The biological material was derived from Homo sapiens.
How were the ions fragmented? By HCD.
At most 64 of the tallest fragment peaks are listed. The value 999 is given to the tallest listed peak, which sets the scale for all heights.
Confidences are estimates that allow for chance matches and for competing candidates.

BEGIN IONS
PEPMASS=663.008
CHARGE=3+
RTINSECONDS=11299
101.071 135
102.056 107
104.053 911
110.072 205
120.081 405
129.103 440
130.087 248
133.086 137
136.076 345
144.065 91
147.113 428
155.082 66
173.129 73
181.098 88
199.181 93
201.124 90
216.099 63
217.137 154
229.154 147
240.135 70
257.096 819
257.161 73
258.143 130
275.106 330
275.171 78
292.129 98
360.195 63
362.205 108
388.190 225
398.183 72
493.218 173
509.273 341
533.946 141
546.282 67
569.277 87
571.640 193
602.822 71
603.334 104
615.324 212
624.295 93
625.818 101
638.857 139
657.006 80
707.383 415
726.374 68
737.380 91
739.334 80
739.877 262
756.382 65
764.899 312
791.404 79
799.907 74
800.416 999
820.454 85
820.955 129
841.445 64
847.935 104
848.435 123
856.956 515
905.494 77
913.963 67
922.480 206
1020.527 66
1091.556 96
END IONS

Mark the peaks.
147.11 -> y1, 275.17 -> y2, 362.21 -> y3, 509.27 -> y4, 624.30 -> y5, 737.38 -> y6, 603.33 -> y10++, 638.86 -> y11++, 707.38 -> y12++, 764.90 -> y13++, 800.42 -> y14++, 533.95 -> y14+++, 856.96 -> y15++, 571.64 -> y15+++, 922.48 -> y16++, 615.32 -> y16+++, 144.07 -> b1, 275.11 -> b2, 388.19 -> b3, 569.28 -> b10++, 625.82 -> b11++, 739.88 -> b13++, 129.10 -> y1-H2O, 130.09 -> y1-NH3, 257.16 -> y2-H2O, 258.14 -> y2-NH3, 756.38 -> y13-NH3++, 791.40 -> y14-H2O++, 848.44 -> y15-NH3++, 913.96 -> y16-NH3++, 257.10 -> b2-H2O, 360.20 -> a3, 657.01 -> prec-H2O+++, 216.10 -> int(SQ), 101.07 -> Imm-Q, 104.05 -> Imm-M, 110.07 -> Imm-H, 120.08 -> Imm-F

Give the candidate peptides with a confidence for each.
(+42.01)-TMLADHAARQLLDFSQK (confidence 0.99)